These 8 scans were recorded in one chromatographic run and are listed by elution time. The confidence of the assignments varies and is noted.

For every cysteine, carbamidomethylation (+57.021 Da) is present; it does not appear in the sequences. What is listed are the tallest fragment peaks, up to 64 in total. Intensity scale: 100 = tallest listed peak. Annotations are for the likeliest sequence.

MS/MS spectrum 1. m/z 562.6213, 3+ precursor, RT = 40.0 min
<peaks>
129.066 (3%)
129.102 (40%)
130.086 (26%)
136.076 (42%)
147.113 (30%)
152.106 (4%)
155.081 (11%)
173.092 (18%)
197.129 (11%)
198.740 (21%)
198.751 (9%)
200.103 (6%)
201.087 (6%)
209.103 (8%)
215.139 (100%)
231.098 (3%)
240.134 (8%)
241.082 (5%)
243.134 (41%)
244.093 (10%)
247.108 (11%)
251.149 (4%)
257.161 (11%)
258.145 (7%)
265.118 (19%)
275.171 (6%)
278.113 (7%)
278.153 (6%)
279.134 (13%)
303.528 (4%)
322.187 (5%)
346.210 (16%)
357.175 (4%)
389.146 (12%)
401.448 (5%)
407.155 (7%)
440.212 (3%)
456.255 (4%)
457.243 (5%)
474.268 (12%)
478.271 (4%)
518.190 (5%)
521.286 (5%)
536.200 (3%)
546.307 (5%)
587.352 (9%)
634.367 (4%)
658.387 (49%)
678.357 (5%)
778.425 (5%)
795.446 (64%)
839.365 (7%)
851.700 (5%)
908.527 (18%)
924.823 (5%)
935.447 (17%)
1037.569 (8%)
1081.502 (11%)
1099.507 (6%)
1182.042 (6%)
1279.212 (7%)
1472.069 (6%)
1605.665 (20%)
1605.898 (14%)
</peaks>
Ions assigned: y(1) 147.113, y(2) 275.171, y(3) 346.210, y(4) 474.268, y(5) 587.352, y(6) 658.387, y(7) 795.446, y(8) 908.527, y(9) 1037.569, b(2) 243.134, b(9) 1099.507, y(1)-H2O 129.102, y(1)-NH3 130.086, y(2)-H2O 257.161, y(2)-NH3 258.145, y(4)-H2O 456.255, y(4)-NH3 457.243, y(7)-NH3 778.425, b(9)-H2O 1081.502, a(2) 215.139, internal-QA 200.103, internal-HA 209.103, internal-NE 244.093, internal-LH 251.149, internal-YN 278.113, internal-LHA 322.187, internal-NEL 357.175, internal-EYN-H2O 389.146, internal-EYN 407.155, internal-EEYN 536.200, Imm-Y 136.076
Suggested sequence: LEEYNELHALQAQK
Est. probability: 0.99
Elemental formula: C74H116N20O25 | Explained intensity: 68% | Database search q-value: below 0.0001

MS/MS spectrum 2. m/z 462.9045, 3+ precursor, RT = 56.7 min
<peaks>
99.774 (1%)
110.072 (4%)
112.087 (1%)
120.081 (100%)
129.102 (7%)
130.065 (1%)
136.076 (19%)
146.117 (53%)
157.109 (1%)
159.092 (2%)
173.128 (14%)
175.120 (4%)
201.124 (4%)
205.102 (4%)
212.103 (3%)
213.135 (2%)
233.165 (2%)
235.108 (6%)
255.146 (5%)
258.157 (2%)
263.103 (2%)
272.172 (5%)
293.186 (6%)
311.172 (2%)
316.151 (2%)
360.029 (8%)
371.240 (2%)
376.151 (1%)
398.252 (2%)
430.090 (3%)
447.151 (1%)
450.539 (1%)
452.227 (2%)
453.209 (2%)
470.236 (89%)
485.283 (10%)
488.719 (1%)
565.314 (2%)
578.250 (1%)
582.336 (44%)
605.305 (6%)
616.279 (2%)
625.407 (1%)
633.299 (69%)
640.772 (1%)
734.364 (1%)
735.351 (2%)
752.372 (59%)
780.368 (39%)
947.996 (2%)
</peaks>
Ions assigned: y(1) 175.120, y(2) 272.172, y(3) 371.240, y(4) 485.283, y(5) 582.336, b(2) 201.124, b(3) 316.151, b(5) 578.250, y(1)-H2O 157.109, y(2)-NH3 255.146, y(5)-NH3 565.314, a(2) 173.128, internal-PNV 311.172, Imm-R-NH3 112.087, Imm-F 120.081
Suggested sequence: SLDFDNLPNVPR
Est. probability: 0.99
Elemental formula: C61H95N17O20 | Explained intensity: 33% | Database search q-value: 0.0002

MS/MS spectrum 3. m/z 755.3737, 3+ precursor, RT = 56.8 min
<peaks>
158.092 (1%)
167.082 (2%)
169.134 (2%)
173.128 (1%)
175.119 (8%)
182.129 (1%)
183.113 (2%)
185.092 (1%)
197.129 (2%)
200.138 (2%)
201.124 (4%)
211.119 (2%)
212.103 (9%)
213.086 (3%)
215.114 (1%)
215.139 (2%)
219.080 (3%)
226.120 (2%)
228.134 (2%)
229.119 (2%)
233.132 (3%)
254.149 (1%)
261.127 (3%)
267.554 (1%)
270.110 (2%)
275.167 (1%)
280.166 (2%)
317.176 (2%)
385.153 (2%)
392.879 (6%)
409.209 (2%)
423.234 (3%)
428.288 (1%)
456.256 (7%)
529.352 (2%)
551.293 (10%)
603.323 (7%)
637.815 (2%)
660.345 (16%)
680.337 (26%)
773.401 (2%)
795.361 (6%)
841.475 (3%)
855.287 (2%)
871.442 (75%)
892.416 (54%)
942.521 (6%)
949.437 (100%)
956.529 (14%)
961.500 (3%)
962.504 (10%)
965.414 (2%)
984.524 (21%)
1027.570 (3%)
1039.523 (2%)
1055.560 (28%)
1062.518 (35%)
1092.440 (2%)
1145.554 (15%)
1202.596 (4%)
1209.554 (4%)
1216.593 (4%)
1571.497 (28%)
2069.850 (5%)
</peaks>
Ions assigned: y(1) 175.119, y(3) 423.234, y(4) 551.293, y(5) 680.337, y(6) 795.361, y(7) 892.416, y(8) 949.437, y(9) 1062.518, y(10) 1209.554, b(4) 456.256, b(5) 603.323, b(6) 660.345, b(8) 871.442, b(9) 984.524, b(10) 1055.560, b(11) 1202.596, y(1)-NH3 158.092, y(10)-CH4SO 1145.554, y(11)-CH4SO 1216.593, b(2)-NH3 211.119, a(9) 956.529, a(10) 1027.570, internal-PD-CO 185.092, internal-NL-CO 200.138, internal-VE-CO 201.124, internal-PN 212.103, internal-PD 213.086, internal-AM(ox) 219.080, internal-NL 228.134, internal-VE 229.119, internal-M(ox)L-CO 233.132, internal-M(ox)L 261.127, internal-GPD 270.110
Suggested sequence: ARVEFGPNLAM(ox)LGPDEQFTR
Est. probability: 0.99
Elemental formula: C99H154N28O31S | Explained intensity: 82% | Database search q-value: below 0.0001

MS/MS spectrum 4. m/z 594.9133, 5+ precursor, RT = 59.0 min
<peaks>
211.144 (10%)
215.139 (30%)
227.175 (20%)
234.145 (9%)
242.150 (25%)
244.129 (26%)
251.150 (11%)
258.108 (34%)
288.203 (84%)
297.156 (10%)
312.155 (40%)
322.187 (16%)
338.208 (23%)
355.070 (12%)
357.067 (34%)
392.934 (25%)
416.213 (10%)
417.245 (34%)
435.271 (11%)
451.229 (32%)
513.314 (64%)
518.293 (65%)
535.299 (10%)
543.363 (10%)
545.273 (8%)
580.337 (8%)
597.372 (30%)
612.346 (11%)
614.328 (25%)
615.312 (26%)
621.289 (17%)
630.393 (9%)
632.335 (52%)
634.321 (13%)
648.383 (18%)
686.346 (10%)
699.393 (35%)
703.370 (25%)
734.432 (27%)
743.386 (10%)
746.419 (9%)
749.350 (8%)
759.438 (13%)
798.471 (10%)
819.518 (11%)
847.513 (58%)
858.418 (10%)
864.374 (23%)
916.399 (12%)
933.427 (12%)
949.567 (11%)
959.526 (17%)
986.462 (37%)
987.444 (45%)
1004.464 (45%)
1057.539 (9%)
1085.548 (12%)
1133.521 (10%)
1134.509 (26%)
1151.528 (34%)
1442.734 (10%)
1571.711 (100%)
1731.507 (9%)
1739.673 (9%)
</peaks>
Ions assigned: y(2) 288.203, y(3) 417.245, y(4) 518.293, y(5) 632.335, y(6) 703.370, y(8) 933.427, y(9) 1004.464, y(10) 1151.528, b(6) 597.372, b(7) 734.432, b(8) 847.513, y(5)-H2O 614.328, y(5)-NH3 615.312, y(6)-NH3 686.346, y(8)-NH3 916.399, y(9)-H2O 986.462, y(9)-NH3 987.444, y(10)-H2O 1133.521, y(10)-NH3 1134.509, b(3)-NH3 297.156, b(10)-H2O 2+ 513.314, a(8) 819.518, internal-LP 211.144, internal-DK 244.129, internal-IH 251.150, internal-PVD 312.155, internal-AIH 322.187, internal-TADK 416.213, internal-AIHL 435.271
Suggested sequence: AKNVAIHLPVDFVTADKFADDANTEIR
Est. probability: 0.90
Elemental formula: C132H208N36O42 | Explained intensity: 57% | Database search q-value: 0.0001
Probably co-isolated: VRQDLMDQVWPQLR (3+), giving b(5) 612.346, y(5) 699.393, b(6) 743.386, b(7) 858.418

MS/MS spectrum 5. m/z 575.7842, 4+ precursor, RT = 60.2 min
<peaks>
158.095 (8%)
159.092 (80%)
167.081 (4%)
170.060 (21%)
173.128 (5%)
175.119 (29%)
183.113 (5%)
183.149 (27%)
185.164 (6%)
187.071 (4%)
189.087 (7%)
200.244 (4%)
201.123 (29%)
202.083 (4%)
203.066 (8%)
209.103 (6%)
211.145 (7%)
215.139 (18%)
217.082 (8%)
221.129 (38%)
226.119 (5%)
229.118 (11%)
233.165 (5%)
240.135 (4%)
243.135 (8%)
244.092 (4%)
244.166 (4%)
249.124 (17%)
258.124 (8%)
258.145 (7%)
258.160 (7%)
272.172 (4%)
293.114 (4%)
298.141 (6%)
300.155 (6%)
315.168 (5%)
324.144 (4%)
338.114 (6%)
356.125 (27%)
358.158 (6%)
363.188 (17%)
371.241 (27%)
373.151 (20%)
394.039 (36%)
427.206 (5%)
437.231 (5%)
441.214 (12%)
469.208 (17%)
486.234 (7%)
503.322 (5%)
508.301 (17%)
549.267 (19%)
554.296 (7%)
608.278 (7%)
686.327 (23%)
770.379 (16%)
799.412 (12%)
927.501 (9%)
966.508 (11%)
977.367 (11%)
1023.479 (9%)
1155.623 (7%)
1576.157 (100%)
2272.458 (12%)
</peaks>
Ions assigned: y(3) 363.188, y(4) 549.267, y(5) 686.327, y(6) 799.412, y(7) 927.501, y(9) 1155.623, b(2) 258.124, b(3) 373.151, b(4) 486.234, y(2)-H2O 258.145, internal-ADL 300.155, internal-LHW 437.231, Imm-W 159.092
Suggested sequence: WADLLSDQSELDKLHWSEK
Est. probability: 0.99
Elemental formula: C103H154N26O34 | Explained intensity: 25% | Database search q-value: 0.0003

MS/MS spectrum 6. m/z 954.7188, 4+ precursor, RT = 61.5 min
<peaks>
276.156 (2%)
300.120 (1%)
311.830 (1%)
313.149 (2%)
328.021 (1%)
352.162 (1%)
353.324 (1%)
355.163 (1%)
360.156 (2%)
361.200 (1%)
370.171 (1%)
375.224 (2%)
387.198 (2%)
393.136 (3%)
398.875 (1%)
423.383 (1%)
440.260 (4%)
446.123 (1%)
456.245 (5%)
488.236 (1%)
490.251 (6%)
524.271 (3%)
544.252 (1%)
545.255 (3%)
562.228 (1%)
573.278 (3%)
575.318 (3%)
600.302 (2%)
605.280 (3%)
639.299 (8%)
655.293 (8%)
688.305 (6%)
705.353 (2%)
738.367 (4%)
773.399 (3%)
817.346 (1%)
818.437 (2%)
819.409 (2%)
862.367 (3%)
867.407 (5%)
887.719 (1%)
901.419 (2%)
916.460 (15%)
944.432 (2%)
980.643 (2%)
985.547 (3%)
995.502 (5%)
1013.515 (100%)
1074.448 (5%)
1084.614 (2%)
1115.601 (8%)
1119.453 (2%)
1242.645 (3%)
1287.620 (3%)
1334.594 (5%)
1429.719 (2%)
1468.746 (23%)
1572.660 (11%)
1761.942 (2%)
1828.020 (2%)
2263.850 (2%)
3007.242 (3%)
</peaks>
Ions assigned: y(2) 276.156, y(3) 375.224, y(4) 490.251, y(5) 605.280, y(7) 819.409, y(8) 916.460, y(9) 1013.515, y(11) 1242.645, y(13) 1468.746, b(4) 387.198, b(5) 573.278, b(6) 688.305, b(8) 862.367, b(10) 1074.448, b(12) 1334.594, y(9)-H2O 995.502, b(4)-NH3 370.171, internal-SPD 300.120, internal-PDF 360.156, internal-PETK 456.245, internal-PPTLD 524.271, internal-NKWD 544.252, internal-PPTLDD 639.299
Suggested sequence: GSNKWDSSPDFLINLEKDTAEPETKPPTLDDVEK
Est. probability: 0.90
Elemental formula: C167H259N41O61 | Explained intensity: 67% | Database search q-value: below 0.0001

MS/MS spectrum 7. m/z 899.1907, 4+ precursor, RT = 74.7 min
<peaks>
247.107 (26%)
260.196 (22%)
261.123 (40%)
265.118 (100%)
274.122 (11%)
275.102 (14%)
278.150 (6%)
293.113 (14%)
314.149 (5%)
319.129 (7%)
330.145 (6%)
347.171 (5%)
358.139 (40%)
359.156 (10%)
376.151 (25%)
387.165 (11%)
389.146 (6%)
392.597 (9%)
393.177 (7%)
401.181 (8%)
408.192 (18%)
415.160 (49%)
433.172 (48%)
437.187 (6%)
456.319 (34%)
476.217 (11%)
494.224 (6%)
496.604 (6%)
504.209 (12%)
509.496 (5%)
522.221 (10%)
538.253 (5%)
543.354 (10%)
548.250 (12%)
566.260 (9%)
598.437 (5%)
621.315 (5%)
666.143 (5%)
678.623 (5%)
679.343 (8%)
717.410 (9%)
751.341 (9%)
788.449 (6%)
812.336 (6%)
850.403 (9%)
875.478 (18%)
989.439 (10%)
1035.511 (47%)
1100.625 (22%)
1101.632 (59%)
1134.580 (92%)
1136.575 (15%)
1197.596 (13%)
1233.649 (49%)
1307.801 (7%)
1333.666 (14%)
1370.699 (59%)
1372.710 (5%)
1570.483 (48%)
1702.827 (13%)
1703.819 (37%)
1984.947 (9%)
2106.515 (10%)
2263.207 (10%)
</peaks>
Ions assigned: y(2) 260.196, y(4) 456.319, y(5) 543.354, y(7) 717.410, y(8) 788.449, y(9) 875.478, y(10) 1035.511, y(11) 1134.580, y(12) 1233.649, y(13) 1370.699, y(23) 2+ 1197.596, b(2) 293.113, b(5) 522.221, b(2)-H2O 275.102, b(3)-H2O 376.151, b(4)-H2O 433.172, b(5)-H2O 504.209, a(2) 265.118, a(5) 494.224, internal-PY 261.123, internal-SSSP 359.156, internal-YTGA 393.177, internal-PYF 408.192, internal-PYFSA 566.260, internal-PYFSAI 679.343
Suggested sequence: EYTGAPYFSAISALHCGADLVHVVCSASSSPVIK
Est. probability: 0.90
Elemental formula: C159H245N41O50S2 | Explained intensity: 56% | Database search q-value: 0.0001

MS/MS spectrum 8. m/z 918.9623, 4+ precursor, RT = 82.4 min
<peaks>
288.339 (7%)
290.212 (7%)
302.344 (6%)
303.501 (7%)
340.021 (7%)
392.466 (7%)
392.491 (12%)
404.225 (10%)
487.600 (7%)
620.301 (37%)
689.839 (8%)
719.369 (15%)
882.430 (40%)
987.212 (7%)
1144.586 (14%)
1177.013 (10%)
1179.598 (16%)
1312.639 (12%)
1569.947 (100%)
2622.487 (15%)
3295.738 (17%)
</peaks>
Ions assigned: y(4) 404.225, y(6) 620.301, y(7) 719.369, y(8) 882.430, y(11) 1179.598
Suggested sequence: IIDFIDIVKDSITGSDYKPEEDPSIYVSEATGR
Est. probability: 0.60
Competing matches: none of these (0.40)

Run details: Organism(s): Schistosoma mansoni. Conditions of this sample: material: esophageal fragment; time: adult, 45 days after mouse infection. The protein sample was treated with trypsin for digestion.